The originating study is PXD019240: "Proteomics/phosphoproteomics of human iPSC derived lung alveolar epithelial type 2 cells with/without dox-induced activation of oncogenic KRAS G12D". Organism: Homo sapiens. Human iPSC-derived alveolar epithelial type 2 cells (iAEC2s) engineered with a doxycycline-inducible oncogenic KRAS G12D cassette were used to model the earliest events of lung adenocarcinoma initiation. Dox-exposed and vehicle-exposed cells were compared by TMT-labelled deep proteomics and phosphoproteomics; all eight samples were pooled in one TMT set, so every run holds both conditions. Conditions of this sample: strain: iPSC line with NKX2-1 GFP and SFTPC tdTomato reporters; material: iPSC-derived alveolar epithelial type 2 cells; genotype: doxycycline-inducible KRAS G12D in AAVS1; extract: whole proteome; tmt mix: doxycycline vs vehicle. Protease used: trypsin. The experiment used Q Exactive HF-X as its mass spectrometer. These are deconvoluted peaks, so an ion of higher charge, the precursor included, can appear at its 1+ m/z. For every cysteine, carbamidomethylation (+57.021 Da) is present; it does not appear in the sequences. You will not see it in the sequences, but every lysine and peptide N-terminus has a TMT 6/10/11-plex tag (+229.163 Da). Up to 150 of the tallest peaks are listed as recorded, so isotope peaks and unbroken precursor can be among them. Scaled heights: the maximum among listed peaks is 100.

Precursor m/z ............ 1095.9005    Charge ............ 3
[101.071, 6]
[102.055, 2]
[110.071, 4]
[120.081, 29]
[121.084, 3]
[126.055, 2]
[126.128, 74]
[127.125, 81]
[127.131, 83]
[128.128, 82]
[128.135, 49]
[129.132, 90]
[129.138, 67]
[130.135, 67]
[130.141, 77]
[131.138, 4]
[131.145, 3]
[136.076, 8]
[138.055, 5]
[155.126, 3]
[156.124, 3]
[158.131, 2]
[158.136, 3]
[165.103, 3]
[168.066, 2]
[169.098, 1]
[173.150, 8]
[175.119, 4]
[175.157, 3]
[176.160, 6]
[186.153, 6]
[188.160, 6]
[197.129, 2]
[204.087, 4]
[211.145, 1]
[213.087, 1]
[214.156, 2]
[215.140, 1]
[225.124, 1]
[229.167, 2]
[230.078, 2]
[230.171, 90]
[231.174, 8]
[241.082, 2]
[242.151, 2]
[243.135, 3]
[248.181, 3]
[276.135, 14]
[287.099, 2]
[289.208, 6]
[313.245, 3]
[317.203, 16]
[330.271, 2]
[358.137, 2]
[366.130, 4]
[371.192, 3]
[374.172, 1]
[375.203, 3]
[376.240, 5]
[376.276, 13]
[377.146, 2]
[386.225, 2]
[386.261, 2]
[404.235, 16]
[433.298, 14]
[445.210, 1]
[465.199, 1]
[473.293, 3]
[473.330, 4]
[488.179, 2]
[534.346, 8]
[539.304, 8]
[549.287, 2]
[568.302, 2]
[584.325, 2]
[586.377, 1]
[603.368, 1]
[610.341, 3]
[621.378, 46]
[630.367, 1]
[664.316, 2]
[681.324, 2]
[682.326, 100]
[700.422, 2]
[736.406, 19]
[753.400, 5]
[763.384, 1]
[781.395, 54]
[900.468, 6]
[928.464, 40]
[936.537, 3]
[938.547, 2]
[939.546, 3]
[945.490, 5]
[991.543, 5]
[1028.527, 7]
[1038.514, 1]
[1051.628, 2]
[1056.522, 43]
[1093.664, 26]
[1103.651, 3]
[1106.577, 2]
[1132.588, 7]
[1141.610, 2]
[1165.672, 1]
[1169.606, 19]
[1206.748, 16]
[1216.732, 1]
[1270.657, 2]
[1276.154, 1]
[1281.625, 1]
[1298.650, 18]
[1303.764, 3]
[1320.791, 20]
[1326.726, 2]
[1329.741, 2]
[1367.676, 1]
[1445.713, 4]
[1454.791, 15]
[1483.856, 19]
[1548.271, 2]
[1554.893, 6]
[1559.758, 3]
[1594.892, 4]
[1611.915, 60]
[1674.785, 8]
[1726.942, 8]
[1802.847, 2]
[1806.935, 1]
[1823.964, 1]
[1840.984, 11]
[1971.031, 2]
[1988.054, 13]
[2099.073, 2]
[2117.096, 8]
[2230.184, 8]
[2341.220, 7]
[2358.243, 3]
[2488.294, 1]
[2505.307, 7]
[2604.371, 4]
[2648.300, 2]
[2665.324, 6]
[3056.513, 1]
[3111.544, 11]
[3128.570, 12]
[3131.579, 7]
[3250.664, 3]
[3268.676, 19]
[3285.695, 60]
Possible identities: {"SSYDVFQLEFNDGAYNIKDSTGK": 0.99}
Theoretical neutral mass: 3284.6810 Da | Error: -0.4 ppm | Share of listed intensity explained: 89% | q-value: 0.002 | Taxon: Homo sapiens | Order not fixed by the main ion series: Y3-D4
Interpreted peaks: 682.326 = b4 | 129.132 = tag reporter | 230.171 = tag ion | 127.131 = tag reporter | 128.128 = tag reporter | 127.125 = tag reporter | 130.141 = tag reporter | 126.128 = tag reporter | 129.138 = tag reporter | 130.135 = tag reporter | 3285.695 = parent | 1611.915 = y11 | 781.395 = b5 | 128.135 = tag reporter | 621.378 = y4 | 1056.522 = b7 | 928.464 = b6 | 120.081 = immonium F | 1093.664 = y6 | 1320.791 = y8 | 736.406 = y5 | 1169.606 = b8 | 1483.856 = y9 | 1298.650 = b9 | 1206.748 = y7 | 404.235 = b2 | 317.203 = b1 | 276.135 = int. FQ | 433.298 = y2 | 376.276 = y1 | 1988.054 = y14 | 1840.984 = y13 | 136.076 = immonium Y | 1674.785 = b12 | 534.346 = y3 | 1726.942 = y12 | 539.304 = a3 | 2230.184 = y16 | 231.174 = tag ion iso1 | 2117.096 = y15 | 1028.527 = a7 | 2505.307 = y18 | 2341.220 = y17-NH3 | 1554.893 = y10 | 900.468 = a6 | 289.208 = a1 | 101.071 = immonium Q | 2665.324 = b19 | 753.400 = a5 | 376.240 = a2 | 1445.713 = b10 | 366.130 = int. SYD | 1594.892 = y11-NH3 | 2604.371 = y19 | 131.138 = tag reporter | 2358.243 = y17 | 243.135 = int. LE | 131.145 = tag reporter | 1559.758 = b11 | 375.203 = int. VFQ | 473.293 = int. KD | 121.084 = immonium F iso1 | 371.192 = int. QLE | 1303.764 = y8-NH3 | 230.078 = int. ND | 2648.300 = b19-NH3 | 287.099 = int. NDG | 242.151 = int. QL | 664.316 = b4-H2O | 1270.657 = a9 | 2099.073 = y15-H2O | 1141.610 = a8 | 549.287 = b3-H2O | 358.137 = int. NDGA | 1802.847 = b14 | 102.055 = immonium E | 386.225 = b2-H2O | 700.422 = int. NIKD | 1971.031 = y14-NH3 | 377.146 = int. FND | 214.156 = int. QL-CO | 465.199 = int. SYDV | 1038.514 = b7-H2O | 603.368 = y4-H2O | 1281.625 = b9-NH3 | 1367.676 = b20-H2O^2 | 2488.294 = y18-NH3 | 1823.964 = y13-NH3 | 225.124 = int. LE-H2O | 763.384 = b5-H2O | 215.140 = int. LE-CO | 586.377 = int. IKD